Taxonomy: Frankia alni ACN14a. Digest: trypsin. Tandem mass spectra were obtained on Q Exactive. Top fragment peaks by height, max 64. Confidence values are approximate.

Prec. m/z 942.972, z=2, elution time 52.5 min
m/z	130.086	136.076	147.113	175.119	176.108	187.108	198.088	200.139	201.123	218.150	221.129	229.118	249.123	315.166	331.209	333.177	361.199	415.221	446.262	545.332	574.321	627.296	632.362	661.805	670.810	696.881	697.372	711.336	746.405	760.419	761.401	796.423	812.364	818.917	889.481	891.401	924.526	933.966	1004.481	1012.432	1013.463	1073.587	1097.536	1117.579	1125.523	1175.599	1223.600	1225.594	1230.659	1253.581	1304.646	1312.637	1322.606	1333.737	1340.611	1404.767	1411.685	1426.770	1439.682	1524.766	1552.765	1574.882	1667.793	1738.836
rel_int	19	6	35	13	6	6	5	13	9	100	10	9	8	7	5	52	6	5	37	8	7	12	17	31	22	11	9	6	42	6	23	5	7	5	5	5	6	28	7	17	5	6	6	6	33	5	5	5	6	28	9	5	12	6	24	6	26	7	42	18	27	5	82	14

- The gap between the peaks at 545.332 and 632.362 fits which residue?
  The spacing comes out at 87.030. That corresponds to serine (S), residue mass 87.032.

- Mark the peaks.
  130.086 [y1-NH3], 136.076 [Y immonium], 147.113 [y1], 187.108 [internal SV], 200.139 [y2-H2O], 201.123 [y2-NH3], 218.150 [y2], 221.129 [a2], 229.118 [internal ID], 249.123 [b2], 315.166 [y3-H2O], 333.177 [y3], 415.221 [internal SVID], 446.262 [y4], 545.332 [y5], 627.296 [b10^2+], 632.362 [y6], 661.805 [b11-H2O^2+], 670.810 [b11^2+], 696.881 [y12^2+], 711.336 [b12-H2O^2+], 760.419 [y7], 761.401 [y13^2+], 812.364 [b6], 818.917 [y14^2+], 933.966 [parent-H2O^2+], 1012.432 [b8], 1073.587 [y10], 1125.523 [b9], 1225.594 [a10], 1253.581 [b10], 1322.606 [b11-H2O], 1340.611 [b11], 1411.685 [a12], 1439.682 [b12], 1524.766 [a13], 1552.765 [b13], 1667.793 [b14], 1738.836 [b15]

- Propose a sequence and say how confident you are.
  FTDEYREALQSVIDAK (prob. 0.99)